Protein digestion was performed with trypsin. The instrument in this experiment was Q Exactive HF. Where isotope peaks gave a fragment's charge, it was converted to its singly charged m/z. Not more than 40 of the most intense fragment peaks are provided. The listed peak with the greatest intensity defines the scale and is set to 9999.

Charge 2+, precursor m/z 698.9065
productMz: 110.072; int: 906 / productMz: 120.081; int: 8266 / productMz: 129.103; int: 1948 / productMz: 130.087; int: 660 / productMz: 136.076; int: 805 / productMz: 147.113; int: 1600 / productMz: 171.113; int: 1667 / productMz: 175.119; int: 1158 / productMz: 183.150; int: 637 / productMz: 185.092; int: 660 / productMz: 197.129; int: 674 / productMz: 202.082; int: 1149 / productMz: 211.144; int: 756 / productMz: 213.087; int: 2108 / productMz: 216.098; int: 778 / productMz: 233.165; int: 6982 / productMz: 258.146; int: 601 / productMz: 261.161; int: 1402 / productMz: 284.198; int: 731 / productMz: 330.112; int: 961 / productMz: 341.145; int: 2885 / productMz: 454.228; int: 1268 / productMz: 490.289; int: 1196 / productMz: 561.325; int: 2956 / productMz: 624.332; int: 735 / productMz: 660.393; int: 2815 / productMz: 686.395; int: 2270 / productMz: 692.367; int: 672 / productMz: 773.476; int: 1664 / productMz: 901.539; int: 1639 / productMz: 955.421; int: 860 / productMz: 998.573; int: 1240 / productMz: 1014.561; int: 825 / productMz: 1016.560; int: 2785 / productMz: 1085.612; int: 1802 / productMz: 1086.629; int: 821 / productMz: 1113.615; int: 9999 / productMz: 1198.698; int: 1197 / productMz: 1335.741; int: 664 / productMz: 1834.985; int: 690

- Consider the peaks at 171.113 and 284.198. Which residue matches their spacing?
  Gap of 113.085 observed, consistent with residue mass 113.084 for leucine or isoleucine (L/I).

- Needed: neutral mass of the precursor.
  First m/z − 1.00728, then × 2: 1395.798 Da.

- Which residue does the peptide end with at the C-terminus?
  K (lysine).

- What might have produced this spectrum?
  LGLPDQLVATLEK
Confidence in the match: high

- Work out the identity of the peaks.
  y(10) (1113.615), y(5) (561.325), PDQ internal (341.145), y(6) (660.393), y(9) (1016.560), y(1)-H2O (129.103), b(2) (171.113), y(7) (773.476), y(8) (901.539), y(1) (147.113), LPDQ internal (454.228), y(4) (490.289), b(6) (624.332), b(3) (284.198), y(1)-NH3 (130.087), y(2)-H2O (258.146)

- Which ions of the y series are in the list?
  y1, y4, y5, y6, y7, y8, y9 and y10.

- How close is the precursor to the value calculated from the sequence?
  The expected m/z is 698.9059, making the error +0.8 ppm.

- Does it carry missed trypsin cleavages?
  None were missed.